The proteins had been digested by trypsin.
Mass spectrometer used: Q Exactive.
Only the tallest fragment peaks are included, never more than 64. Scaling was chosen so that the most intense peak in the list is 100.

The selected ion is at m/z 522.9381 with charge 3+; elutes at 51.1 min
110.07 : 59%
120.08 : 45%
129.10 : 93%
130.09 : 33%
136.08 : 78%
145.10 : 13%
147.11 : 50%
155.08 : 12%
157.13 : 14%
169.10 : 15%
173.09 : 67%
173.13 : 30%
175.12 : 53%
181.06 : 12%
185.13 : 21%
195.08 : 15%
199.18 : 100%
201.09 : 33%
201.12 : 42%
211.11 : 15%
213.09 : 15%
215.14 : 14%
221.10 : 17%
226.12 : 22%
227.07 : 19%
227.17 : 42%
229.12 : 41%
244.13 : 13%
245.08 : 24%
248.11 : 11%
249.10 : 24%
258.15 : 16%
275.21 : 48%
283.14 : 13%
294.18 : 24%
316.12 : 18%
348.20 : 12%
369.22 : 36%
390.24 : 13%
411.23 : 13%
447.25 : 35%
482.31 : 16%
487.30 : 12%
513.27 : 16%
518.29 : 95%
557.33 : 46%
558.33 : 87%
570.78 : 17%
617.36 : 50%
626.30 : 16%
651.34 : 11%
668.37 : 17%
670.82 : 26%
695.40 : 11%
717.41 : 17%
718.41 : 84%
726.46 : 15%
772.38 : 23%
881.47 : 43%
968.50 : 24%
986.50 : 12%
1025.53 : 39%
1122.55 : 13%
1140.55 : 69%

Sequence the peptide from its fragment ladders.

The precursor's neutral mass is 1565.792 Da, given m/z 522.9381 and charge 3+.

In the y series, reading runs from the C-terminus and begins at water plus a proton (19.018):
y1 147.11: +128.09 = K
y2 275.21: +128.10 = K
y4 447.25: +172.04 = a gap that could be D + G
y5 518.29: +71.04 = A
y6 617.36: +99.07 = V
y7 718.41: +101.05 = T
y8 881.47: +163.06 = Y
y9 968.50: +87.03 = S
y10 1025.53: +57.03 = G
y11 1140.55: +115.02 = D
Taking the last y ion from MH+ leaves 426.25 = an open gap

These steps get as far as [gap 426.25]DGSYTVA[gap 172.04]KK, leaving the gaps open.

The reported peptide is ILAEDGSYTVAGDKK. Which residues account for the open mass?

The gap of 426.25 is ILAE, calculated 426.248.
The gap of 172.04 is GD, calculated 172.048.
Calculated mass 1565.794 Da; observed 1565.792 Da.

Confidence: almost certain, 99%
Interpreted peaks:
  129.10 y1-H2O
  130.09 y1-NH3
  136.08 Imm-Y
  147.11 y1
  157.13 int LA-CO
  173.09 int AE-CO
  173.13 int TV-CO
  185.13 int LA
  199.18 a2
  201.09 int AE
  201.12 int TV
  227.07 int ED-H2O
  227.17 b2
  244.13 int DK
  245.08 int ED
  275.21 y2
  316.12 int AED
  447.25 y4
  513.27 y10++
  518.29 y5
  570.78 y11++
  617.36 y6
  626.30 y12-H2O++
  670.82 y13++
  718.41 y7
  881.47 y8
  968.50 y9
  1025.53 y10
  1122.55 y11-H2O
  1140.55 y11